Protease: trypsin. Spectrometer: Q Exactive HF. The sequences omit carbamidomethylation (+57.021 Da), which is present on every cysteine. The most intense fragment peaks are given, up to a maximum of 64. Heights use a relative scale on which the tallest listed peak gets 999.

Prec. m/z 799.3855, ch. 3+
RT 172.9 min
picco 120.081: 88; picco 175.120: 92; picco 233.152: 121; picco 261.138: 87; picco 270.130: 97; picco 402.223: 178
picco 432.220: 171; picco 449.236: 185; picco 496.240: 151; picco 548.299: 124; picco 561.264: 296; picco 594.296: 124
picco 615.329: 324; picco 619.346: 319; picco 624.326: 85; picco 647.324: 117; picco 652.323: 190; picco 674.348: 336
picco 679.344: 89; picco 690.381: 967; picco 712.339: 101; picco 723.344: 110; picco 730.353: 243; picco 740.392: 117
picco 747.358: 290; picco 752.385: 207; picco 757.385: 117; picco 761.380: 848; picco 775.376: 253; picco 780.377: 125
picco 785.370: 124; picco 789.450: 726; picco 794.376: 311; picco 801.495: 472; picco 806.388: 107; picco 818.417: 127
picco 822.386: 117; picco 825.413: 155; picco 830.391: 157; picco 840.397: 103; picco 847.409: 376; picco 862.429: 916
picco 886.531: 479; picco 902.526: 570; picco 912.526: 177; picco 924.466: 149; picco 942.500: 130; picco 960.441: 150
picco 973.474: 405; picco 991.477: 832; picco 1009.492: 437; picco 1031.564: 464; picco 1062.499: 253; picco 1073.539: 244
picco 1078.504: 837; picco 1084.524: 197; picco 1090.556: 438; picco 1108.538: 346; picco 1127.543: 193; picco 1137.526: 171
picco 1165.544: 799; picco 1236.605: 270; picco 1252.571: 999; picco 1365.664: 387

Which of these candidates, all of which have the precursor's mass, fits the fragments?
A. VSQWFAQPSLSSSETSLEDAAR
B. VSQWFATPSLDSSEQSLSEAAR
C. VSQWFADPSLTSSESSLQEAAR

Best fit: A

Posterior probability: 0.99
Fragment matches: y1 +R (175.120) | y4 +DAA (432.220) | y5 +E (561.264) | y6 +L (674.348) | y7 +S (761.380) | y8 +T (862.429) | y9 +E (991.477) | y9++ (496.240) | y10 +S (1078.504) | y11 +S (1165.544) | y12 +S (1252.571) | y13 +L (1365.664) | y15++ +PS (775.376) | b7 (847.409) | y9-H2O (973.474) | b7-NH3 (830.391) | b10-NH3 (1127.543) | Imm-F (120.081)
Probable co-eluting peptide: WQSLHQQTVQQELVAAVNSTK (3+), giving y4 (449.236) | y6 (619.346) | b5 (652.323) | y7 (690.381) | b6 (780.377) | y8 (789.450) | b8 (1009.492)